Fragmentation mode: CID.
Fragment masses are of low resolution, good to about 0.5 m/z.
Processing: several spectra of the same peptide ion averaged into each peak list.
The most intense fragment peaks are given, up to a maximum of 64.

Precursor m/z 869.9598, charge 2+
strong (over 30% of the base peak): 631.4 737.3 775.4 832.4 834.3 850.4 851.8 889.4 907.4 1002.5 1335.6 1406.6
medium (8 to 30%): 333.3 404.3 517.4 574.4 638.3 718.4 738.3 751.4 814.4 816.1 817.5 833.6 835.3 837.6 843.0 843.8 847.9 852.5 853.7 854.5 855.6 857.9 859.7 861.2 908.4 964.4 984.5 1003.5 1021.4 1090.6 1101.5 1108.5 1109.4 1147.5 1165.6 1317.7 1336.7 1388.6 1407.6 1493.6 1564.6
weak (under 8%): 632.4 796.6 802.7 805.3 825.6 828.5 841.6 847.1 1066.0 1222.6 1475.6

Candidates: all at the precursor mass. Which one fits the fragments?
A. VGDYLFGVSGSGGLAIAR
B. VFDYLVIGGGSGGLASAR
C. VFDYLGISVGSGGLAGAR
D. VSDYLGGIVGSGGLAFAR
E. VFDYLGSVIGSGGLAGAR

The answer is B. Tally of matched b and y ions: 3 for A, 24 for B, 4 for C, 5 for D and 4 for E.

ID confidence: high, 99%
Labelled peaks: [(889.4, "y11"), (850.4, "b7"), (832.4, "y10"), (1002.5, "y12"), (1406.6, "b15"), (631.4, "y7"), (1335.6, "b14"), (737.3, "b6"), (907.4, "b8"), (775.4, "y9"), (574.4, "y6"), (1108.5, "b11"), (718.4, "y8"), (404.3, "y4"), (1101.5, "y13"), (964.4, "b9"), (1021.4, "b10"), (833.6, "y10 M+1"), (861.2, "prec-H2O 2+"), (1493.6, "b16"), (1407.6, "b15 M+1"), (638.3, "b5"), (1388.6, "b15-H2O"), (1147.5, "b12-H2O"), (1090.6, "b11-H2O"), (1336.7, "b14 M+1"), (1165.6, "b12"), (814.4, "y10-H2O"), (1109.4, "b11 M+1"), (1317.7, "b14-H2O"), (1564.6, "b17"), (984.5, "y12-H2O"), (908.4, "b8 M+1"), (517.4, "y5"), (738.3, "b6 M+1"), (632.4, "y7 M+1"), (1222.6, "b13")]